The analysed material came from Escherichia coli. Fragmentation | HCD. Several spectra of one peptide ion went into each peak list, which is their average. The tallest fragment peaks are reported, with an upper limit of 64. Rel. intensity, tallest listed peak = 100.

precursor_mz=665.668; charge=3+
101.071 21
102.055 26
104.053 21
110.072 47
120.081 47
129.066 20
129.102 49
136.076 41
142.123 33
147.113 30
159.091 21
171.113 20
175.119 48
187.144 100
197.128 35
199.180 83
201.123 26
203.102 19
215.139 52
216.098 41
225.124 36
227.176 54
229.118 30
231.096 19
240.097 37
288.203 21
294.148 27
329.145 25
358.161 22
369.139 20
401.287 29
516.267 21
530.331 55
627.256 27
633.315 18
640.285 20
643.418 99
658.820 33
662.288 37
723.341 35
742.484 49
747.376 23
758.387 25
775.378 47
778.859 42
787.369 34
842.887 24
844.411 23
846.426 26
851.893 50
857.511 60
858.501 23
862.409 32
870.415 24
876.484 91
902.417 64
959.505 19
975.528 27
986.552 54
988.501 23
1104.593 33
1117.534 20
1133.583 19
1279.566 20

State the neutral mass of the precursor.
From (m/z − 1.00728) × 3 we get 1993.982 Da.

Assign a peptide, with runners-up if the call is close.
- VSRGDM(+15.99)LSM(+15.99)EDVLEILR - very strong

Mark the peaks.
immonium E at 102.055, immonium M at 104.053, y1 at 175.119, y2 at 288.203, y3 at 401.287, y4 at 530.331, b11^2+ at 627.256, y5 at 643.418, b6 at 662.288, y6 at 742.484, a7 at 747.376, b7 at 775.378, y7 at 857.511, y7 isotope at 858.501, b8 at 862.409, y8 at 986.552, y9 at 1133.583